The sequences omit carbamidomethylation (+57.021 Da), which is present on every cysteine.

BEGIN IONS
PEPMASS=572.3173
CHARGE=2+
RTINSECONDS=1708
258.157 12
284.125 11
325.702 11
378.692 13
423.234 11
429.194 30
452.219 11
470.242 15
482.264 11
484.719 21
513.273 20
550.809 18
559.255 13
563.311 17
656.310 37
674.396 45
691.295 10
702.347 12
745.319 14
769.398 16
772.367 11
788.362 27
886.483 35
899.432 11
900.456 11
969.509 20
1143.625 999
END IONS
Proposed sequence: TRPDWLISR
Confidence: 99%
Calculated monoisotopic mass: 1142.6196 Da; Share of listed intensity explained: 84%; Backbone bonds with an ion: 5 of 8; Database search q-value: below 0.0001; Protein: Isoleucine--tRNA ligase (ileS, Q9AAA5); Neutral mass: 1142.620 Da; Peptide ends: one end was not made by the enzyme; Order taken from the database: T1-R2, P3-D4, I7-S8
Peaks accounted for: 674.40 -> y5; 886.48 -> y7; 258.16 -> b2; 470.24 -> b4; 656.31 -> b5; 769.40 -> b6; 969.51 -> b8; 513.27 -> y8-NH3++; 452.22 -> b4-H2O; 563.31 -> p-H2O++; 1143.63 -> p

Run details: Biological source: Caulobacter vibrioides NA1000. Conditions of this sample: strain: NA1000; medium: PYE. Digestion: trypsin. Acquired on timsTOF Pro.